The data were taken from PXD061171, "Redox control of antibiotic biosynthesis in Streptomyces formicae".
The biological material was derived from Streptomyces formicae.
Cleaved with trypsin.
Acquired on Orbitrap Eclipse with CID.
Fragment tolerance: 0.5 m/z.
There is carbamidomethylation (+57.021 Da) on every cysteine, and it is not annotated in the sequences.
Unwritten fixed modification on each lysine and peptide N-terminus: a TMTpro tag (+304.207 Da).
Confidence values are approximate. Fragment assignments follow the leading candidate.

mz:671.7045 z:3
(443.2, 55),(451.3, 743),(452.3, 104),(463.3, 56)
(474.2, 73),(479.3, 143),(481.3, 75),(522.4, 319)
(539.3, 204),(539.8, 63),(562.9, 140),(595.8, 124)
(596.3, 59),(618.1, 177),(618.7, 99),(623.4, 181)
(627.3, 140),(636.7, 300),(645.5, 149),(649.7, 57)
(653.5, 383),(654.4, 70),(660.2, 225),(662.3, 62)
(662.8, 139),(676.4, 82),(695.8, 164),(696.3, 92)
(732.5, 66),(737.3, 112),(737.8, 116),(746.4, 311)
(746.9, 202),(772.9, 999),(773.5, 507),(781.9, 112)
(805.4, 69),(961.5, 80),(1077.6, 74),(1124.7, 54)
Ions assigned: y1+ +K = 451.3; y2+ +A = 522.4; y3+ +T = 623.4; b7+ = 1077.6; b7++ = 539.3; b8++ +L = 595.8; b9++ +E = 660.2; b10++ +A = 695.8; b11++ +T = 746.4; b12++ +A = 781.9; y4-H2O+ = 676.4; y5-H2O+ = 805.4; b12-H2O++ = 772.9; y1+ 13C = 452.3
Sequence: TEEGLNELEATAK
Confidence: 0.90
Elemental formula: C74[13C]14H147N17[15N]4O31
Explained intensity: 52%
Organism: Streptomyces formicae